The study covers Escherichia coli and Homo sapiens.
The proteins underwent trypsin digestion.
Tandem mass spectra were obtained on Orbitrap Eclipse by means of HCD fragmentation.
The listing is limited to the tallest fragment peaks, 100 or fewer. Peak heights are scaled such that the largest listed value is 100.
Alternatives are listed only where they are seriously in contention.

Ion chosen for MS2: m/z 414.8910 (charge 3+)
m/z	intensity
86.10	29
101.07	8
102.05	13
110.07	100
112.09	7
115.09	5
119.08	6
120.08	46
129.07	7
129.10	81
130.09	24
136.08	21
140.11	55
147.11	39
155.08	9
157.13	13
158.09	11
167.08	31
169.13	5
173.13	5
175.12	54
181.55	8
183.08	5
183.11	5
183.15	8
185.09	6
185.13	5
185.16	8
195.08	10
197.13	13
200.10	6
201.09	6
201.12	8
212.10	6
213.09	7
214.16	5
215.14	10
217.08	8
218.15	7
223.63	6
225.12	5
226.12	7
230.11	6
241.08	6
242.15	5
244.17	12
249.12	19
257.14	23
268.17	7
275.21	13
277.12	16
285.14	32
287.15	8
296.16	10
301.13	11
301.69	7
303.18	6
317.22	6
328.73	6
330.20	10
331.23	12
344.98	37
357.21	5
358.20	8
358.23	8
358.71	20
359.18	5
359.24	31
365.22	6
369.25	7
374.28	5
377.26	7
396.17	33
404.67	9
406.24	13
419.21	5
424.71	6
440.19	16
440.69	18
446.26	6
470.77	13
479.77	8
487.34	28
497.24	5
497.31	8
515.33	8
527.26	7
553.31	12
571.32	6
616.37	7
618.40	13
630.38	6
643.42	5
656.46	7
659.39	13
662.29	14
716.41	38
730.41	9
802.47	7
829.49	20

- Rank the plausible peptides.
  {"HFELGGDKK(+56.03)R": "85%"}

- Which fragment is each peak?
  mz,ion
86.10,immonium L/I
102.05,immonium E
110.07,immonium H
112.09,immonium R-NH3
120.08,immonium F
158.09,y1-NH3
175.12,y1
244.17,y3(2+)
257.14,a2
285.14,b2
301.69,y4(2+)
330.20,y5(2+)
358.71,y6(2+)
359.24,y2
396.17,b3-H2O
406.24,y7-H2O(2+)
470.77,y8-H2O(2+)
479.77,y8(2+)
487.34,y3
527.26,b4
553.31,y9(2+)
659.39,y5
716.41,y6
829.49,y7

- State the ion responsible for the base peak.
  Peak m/z 110.07 -> immonium H: the immonium ion of histidine.

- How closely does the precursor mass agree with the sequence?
  The error is -0.4 ppm, given a calculated m/z of 414.8912.

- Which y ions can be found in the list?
  y1, y2, y3, y4, y5, y6, y7, y8 and y9.